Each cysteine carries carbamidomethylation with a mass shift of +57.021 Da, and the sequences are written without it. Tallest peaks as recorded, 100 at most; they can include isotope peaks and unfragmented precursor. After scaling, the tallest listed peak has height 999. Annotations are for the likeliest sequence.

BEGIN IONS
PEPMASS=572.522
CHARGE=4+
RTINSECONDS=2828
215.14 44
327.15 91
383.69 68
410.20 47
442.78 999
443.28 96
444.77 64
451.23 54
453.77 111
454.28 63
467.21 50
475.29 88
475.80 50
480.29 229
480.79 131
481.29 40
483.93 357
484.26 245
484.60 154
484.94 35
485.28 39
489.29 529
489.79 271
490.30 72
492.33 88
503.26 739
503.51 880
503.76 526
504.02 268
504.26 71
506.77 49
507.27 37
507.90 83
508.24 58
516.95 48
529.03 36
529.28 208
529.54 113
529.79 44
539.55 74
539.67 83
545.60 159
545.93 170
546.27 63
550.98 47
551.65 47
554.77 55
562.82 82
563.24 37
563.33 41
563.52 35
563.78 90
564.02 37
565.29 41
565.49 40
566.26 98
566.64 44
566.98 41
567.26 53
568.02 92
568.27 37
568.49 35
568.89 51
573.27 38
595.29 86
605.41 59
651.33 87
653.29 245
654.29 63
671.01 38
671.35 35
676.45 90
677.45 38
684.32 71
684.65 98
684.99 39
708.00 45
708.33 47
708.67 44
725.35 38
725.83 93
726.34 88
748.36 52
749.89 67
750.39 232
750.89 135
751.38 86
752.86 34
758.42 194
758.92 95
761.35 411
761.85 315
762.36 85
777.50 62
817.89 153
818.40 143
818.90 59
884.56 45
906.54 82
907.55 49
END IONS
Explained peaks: 451.23 is y_3 +ERF, 566.26 is y_4 +D, 653.29 is y_5 +S, 327.15 is y_5 2+, 383.69 is y_6 2+ +L, 725.83 is b_13 2+, 761.35 is b_14 2+ +A, 507.90 is b_14 3+, 817.89 is b_15 2+ +L, 545.60 is b_15 3+, 708.00 is b_19 3+, 748.36 is y_6-H2O, 410.20 is y_7-H2O 2+, 568.02 is prec-H2O 4+, 508.24 is b_14 3+ iso1, 545.93 is b_15 3+ iso1, 546.27 is b_15 3+ iso2, 567.26 is y_4 iso1, 568.27 is prec-H2O 4+ iso1, 654.29 is y_5 iso1, 708.33 is b_19 3+ iso1, 708.67 is b_19 3+ iso2, 726.34 is b_13 2+ iso1, 761.85 is b_14 2+ iso1, 762.36 is b_14 2+ iso2, 818.40 is b_15 2+ iso1, 818.90 is b_15 2+ iso2
Possible peptides:
1. AFVEM(ox)ARKEDADAALSDERF, probable
Chemical formula: C97H151N27O35S | Calculated monoisotopic mass: 2286.0587 Da | Intensity explained: 24% | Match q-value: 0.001 | Protein: Eukaryotic translation initiation factor 3 subunit B (CHLRE_03g190100v5, A8IRV6) | Protein positions: 116-135 | Residues whose order the peaks leave open: A1-A13, E18-R19

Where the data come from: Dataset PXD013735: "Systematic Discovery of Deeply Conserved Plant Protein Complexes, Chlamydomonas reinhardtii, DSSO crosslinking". Species sampled: Chlamydomonas reinhardtii. The sample: run type: fraction series; strain: UTEX 90; material: whole-cell native extract; treatment: DSSO crosslinking (0.5 mM, 1 hour); extract: size exclusion chromatography fraction of native extract; fraction: SEC fraction 14. For digestion, chymotrypsin was used. How were the spectra acquired? On Orbitrap Fusion Lumos, using CID.